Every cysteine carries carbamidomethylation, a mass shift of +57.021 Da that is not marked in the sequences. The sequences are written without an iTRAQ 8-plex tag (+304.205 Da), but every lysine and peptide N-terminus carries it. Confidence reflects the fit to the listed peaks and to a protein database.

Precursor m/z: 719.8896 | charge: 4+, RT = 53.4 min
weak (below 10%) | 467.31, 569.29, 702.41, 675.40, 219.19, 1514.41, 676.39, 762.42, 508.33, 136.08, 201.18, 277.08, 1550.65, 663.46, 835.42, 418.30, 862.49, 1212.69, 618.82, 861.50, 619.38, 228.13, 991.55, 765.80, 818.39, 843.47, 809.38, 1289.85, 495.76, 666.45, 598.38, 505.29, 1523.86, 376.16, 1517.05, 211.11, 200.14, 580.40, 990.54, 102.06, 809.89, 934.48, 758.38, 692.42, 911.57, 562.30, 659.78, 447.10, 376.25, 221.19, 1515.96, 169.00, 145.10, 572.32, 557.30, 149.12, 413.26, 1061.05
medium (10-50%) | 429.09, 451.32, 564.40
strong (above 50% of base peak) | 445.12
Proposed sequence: AEGISVEM[Oxidation]VVIEDDSAFTVLK
Certainty: 99%
Modified residues: oxidation on M8
Theoretical neutral mass: 2875.5350 Da
Error: -2.0 ppm
Bonds covered: 11 of 20
Protein: Triokinase/FMN cyclase (Tkfc, Q4KLZ6)
Protein positions: 127-147
Measured neutral mass: 2875.529 Da
Order not fixed by the main ion series: M8-A16, F17-T18
Marked peaks: 102.06 -> immonium E, 376.25 -> b1, 451.32 -> y1, 505.29 -> b2, 562.30 -> b3, 564.40 -> y2, 663.46 -> y3, 675.40 -> b4, 676.39 -> b4 isotope, 762.42 -> b5, 843.47 -> b6-H2O, 861.50 -> b6, 911.57 -> y5, 990.54 -> b7, 991.55 -> b7 isotope, 1523.86 -> y11-H2O

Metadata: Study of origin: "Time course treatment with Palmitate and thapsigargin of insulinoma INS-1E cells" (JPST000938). Derived from Rattus rattus. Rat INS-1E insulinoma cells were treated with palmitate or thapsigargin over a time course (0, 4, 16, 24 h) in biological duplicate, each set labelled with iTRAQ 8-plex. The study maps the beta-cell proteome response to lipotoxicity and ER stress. The digesting enzyme was trypsin. Spectra from LTQ Orbitrap Velos, fragmentation method HCD.